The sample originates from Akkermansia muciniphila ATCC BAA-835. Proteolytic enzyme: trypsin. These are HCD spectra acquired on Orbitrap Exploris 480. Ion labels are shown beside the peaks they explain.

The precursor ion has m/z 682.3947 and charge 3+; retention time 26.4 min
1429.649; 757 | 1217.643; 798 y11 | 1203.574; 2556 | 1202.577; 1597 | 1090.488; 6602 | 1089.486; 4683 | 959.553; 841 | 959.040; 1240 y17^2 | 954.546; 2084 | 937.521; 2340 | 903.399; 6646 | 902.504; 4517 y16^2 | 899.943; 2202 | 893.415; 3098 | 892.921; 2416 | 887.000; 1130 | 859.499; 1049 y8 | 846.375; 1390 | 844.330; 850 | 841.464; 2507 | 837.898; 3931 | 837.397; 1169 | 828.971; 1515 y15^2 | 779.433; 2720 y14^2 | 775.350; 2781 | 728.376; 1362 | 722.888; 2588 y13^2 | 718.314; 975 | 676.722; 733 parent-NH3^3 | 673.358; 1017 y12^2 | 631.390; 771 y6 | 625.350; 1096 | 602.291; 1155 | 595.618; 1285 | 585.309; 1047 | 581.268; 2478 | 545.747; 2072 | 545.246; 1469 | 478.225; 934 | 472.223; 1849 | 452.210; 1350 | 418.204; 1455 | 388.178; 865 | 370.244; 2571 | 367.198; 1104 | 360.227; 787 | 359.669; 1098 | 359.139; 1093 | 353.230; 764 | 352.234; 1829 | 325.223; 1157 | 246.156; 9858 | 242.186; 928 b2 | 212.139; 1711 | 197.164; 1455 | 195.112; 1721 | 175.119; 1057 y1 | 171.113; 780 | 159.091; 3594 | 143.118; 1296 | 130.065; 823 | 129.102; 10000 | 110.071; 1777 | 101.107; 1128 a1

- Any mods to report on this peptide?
  Modifications to report: none.

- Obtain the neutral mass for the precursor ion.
  2044.162 Da, calculated as (m/z − 1.00728) × 3.

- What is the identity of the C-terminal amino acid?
  R, arginine.

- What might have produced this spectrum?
  #1 KIFVIVQDDKDLSKAIGR	very high, 99%

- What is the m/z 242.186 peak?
  mz=242.186; ion=b2; description=the first 2 residues (KI), charge 1+

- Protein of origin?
  Transcription termination/antitermination protein NusA (nusA, B2UQQ4), residues 308 to 325.

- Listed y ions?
  y1, y6, y8, y11, y12, y13, y14, y15, y16 and y17.